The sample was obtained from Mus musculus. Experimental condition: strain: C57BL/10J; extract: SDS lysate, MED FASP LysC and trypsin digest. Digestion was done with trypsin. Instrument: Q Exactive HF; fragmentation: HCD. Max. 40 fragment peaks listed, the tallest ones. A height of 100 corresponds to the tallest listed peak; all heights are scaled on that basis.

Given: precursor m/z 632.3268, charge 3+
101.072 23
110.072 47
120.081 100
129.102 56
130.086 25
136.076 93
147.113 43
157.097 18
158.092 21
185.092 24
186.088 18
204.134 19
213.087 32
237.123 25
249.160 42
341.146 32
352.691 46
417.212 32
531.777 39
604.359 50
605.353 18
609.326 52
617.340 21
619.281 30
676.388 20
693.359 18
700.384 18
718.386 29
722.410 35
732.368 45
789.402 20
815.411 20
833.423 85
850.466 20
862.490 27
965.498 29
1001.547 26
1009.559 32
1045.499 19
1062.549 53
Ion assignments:
- 101.072: immonium Q
- 129.102: y1-H2O+
- 130.086: y1-NH3+
- 136.076: immonium Y
- 147.113: y1+
- 185.092: a2+
- 213.087: b2+
- 341.146: int PDQ
- 417.212: b7++
- 531.777: y9++
- 609.326: y5+
- 617.340: int PSRYI
- 619.281: b5+
- 718.386: int PSRYIT
- 722.410: y6+
- 732.368: b6+
- 815.411: b7-H2O+
- 833.423: b7+
- 850.466: y7+
- 965.498: y8+
- 1045.499: b9+
- 1062.549: y9+
What it could be:
#1 DPSRYITPDQLADLYK (99%)
Chemical formula: C85H131N21O28; Mass error: +6.0 ppm; Intensity explained: 60%; Backbone bonds with an ion: 9 of 15; Protein: Alpha-enolase (Eno1, P17182); Species: Mus musculus; Residues whose order the peaks leave open: D1-P2, S3-Y5, A12-Y15